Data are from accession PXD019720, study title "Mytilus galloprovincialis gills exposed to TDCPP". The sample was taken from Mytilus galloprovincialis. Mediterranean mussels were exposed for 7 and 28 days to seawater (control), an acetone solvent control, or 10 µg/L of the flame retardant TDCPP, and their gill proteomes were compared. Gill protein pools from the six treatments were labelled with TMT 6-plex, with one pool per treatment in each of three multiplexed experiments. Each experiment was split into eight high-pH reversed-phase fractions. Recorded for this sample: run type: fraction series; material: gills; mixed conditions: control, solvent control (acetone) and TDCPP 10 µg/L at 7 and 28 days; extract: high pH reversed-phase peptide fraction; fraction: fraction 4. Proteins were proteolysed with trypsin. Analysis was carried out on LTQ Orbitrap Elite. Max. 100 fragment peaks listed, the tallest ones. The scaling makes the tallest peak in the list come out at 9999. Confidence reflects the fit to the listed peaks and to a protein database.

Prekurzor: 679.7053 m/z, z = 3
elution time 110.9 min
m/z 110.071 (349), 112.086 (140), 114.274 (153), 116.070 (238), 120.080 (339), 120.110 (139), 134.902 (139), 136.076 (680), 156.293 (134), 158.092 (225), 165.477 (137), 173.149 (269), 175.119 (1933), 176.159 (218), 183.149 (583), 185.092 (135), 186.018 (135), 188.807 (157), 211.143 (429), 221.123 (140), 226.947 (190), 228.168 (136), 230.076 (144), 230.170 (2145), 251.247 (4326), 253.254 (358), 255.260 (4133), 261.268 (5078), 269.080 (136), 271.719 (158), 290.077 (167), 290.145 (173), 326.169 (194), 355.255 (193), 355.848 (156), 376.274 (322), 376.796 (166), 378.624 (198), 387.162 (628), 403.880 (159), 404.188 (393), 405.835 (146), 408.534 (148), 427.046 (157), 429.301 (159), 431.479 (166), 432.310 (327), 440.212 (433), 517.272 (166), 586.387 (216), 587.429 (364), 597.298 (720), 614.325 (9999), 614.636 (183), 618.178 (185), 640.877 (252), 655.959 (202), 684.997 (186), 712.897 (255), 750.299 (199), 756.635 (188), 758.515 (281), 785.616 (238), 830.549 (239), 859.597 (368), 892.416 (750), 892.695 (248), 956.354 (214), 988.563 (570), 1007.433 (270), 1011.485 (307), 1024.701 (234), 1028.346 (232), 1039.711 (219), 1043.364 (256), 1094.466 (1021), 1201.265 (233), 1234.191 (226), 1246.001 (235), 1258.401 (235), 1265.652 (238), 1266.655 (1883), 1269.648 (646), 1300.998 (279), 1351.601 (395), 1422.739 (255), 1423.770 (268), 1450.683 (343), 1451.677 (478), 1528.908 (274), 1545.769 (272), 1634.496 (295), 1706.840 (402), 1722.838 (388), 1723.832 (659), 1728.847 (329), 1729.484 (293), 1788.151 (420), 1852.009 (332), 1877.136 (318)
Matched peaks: 175.12 = y1 +R, 290.15 = y2 +D, 404.19 = y3 +N, 517.27 = y4 +I, 614.33 = y5 +P, 892.42 = y7 +YD, 1007.43 = y8 +D, 1094.47 = y9 +S, 1351.60 = y12 +GSI, 1450.68 = y13 +V, 587.43 = b1 +[TMT6plex]-K[TMT6plex], 830.55 = b4 +VGS, 1423.77 = b9, 158.09 = y1-NH3, 387.16 = y3-NH3, 597.30 = y5-NH3, 326.17 = DPI internal, 440.21 = DPIN internal, 112.09 = imm R-NH3, 136.08 = imm Y, 230.17 = whole tag, 1451.68 = y13 isotope
Ranked matches: {"[TMT6plex]-K[TMT6plex]VGSISDYDPINDR": "very high"}
Modified residues: a TMT 6/10/11-plex tag on the N-terminus and a TMT 6/10/11-plex tag on K1 | Elemental formula: C83[13C]8H147N21[15N]2O29 | Intensity explained: 39% | Cleavages seen: 11 of 13 | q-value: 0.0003 | Protein: Nebulin (MGAL_10B004626, A0A8B6GWS1) | Residues: 380-393 | Protein's organism: Mytilus galloprovincialis | Observed mass: 2036.094 Da